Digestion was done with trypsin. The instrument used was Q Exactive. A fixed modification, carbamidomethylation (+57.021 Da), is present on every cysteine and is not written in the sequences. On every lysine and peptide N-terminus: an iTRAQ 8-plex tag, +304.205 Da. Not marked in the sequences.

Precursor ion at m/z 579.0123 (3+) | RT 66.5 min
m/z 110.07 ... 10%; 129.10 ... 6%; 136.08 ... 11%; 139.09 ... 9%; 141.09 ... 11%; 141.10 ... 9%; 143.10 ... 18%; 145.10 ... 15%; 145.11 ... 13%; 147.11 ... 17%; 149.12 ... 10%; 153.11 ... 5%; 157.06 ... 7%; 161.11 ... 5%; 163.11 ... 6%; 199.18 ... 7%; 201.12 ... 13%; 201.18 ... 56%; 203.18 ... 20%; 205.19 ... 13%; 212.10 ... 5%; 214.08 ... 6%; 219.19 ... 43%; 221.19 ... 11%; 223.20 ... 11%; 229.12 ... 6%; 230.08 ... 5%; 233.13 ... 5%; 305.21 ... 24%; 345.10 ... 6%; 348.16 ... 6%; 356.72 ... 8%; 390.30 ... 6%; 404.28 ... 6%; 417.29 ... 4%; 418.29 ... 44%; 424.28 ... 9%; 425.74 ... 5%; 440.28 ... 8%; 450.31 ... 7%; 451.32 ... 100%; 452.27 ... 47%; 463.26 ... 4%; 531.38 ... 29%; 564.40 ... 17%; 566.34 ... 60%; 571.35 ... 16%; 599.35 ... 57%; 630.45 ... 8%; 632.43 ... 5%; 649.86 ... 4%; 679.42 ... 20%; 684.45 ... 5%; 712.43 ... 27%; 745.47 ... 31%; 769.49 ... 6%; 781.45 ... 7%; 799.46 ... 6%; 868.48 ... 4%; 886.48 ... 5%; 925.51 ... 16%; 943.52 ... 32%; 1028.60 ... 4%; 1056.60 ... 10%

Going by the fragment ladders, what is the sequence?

Given a precursor m/z of 579.0123 and a charge of 3+, the neutral mass equals 1734.015 Da.

Series: y; read from: C-terminus; start: water plus a proton (19.018):
y1 451.32: +432.30 = K(+304.21)
y2 566.34: +115.02 = D
y3 679.42: +113.08 = L/I
Gap between the last y ion and the whole peptide (MH+): 1055.60 = an unresolved gap

b ions read from the N-terminal end; the starting point is a proton (1.007):
b2 599.35: +598.34 = tentatively F + F, after taking off the terminal +304.21
b3 712.43: +113.08 = L/I
b4 799.46: +87.03 = S
b5 886.48: +87.02 = S
b6 943.52: +57.04 = G
b7 1056.60: +113.08 = L/I
Interval from the last b ion to the full peptide (MH+ less H2O): 660.41 = an unresolved gap

These singly charged ions give only part of the sequence: [gap 598.34]LSSGLLDK. L stands for leucine or isoleucine, which have the same mass.

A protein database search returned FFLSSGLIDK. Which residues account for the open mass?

598.34 Da is (+304.21)-FF, whose residues add up to 598.342.
Total: 1734.018 Da calculated, 1734.015 Da from the precursor.

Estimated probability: 99%
Peaks accounted for: internal LS (201.12); internal ID (229.12); cleaved tag (305.21); a1 (424.28); y1 (451.32); y2 (566.34); a2 (571.35); b2 (599.35); y3 (679.42); b3 (712.43); b4-H2O (781.45); b4 (799.46); b5-H2O (868.48); b5 (886.48); b6-H2O (925.51); b6 (943.52); a7 (1028.60); b7 (1056.60)